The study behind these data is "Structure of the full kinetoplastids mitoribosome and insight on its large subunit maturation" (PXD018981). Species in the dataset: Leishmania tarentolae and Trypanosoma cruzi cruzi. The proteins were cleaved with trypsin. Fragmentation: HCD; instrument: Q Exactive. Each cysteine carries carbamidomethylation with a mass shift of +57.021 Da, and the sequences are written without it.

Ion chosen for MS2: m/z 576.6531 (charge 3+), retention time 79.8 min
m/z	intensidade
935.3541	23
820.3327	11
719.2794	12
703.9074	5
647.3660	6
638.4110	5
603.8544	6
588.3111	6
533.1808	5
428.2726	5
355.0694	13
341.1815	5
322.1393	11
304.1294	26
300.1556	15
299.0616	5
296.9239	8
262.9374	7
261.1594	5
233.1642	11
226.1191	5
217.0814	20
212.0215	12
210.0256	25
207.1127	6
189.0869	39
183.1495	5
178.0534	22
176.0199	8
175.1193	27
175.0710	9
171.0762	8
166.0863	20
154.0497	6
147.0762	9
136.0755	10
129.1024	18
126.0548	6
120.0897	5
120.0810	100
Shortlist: {"SSFLSPDKVEPLPRR": 0.99}
Modifications: none
Share of listed intensity explained: 39%
Cleavages seen: 7 of 14
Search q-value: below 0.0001
Source protein: SET domain-containing protein (LtaPh_0914400, A0A640K9U0)
Location: 176-190
Organism: Leishmania tarentolae
Residues whose order the peaks leave open: P6-E10, P11-L12, P13-R14
Marked peaks: y1 at 175.1193 | y3 at 428.2726 | y5 at 638.4110 | y10^2 at 603.8544 | y11^2 at 647.3660 | y12^2 at 703.9074 | b2 at 175.0710 | b3 at 322.1393 | b3-18 at 304.1294 | a2 at 147.0762 | PDK internal at 341.1815 | imm. F at 120.0810